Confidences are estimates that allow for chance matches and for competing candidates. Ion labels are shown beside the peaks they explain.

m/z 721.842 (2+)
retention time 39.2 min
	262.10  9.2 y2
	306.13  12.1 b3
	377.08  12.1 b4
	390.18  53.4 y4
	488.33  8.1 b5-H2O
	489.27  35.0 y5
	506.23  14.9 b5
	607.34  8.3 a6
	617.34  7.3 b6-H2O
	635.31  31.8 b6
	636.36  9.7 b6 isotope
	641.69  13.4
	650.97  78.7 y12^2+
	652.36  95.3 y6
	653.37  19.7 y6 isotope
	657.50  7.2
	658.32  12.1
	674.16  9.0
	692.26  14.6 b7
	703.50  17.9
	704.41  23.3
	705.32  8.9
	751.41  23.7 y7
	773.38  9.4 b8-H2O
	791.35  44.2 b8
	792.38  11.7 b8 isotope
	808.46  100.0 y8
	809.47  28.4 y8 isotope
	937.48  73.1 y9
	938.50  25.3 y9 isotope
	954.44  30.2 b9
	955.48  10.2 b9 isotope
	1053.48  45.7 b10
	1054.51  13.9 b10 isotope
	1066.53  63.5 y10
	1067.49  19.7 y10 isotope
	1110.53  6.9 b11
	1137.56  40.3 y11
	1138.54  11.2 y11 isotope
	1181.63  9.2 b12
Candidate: AAYAEEGVYVGADK (prob. 0.99)
Formula: C64H95N15O23
Monoisotopic mass: 1441.6725 Da
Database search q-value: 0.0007
Neutral mass: 1441.669 Da

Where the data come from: Enzymatic digestion was performed using trypsin. Instrument and fragmentation method: LTQ Orbitrap Velos, CID. Fragments were measured at unit resolution, so match them within 0.5 m/z.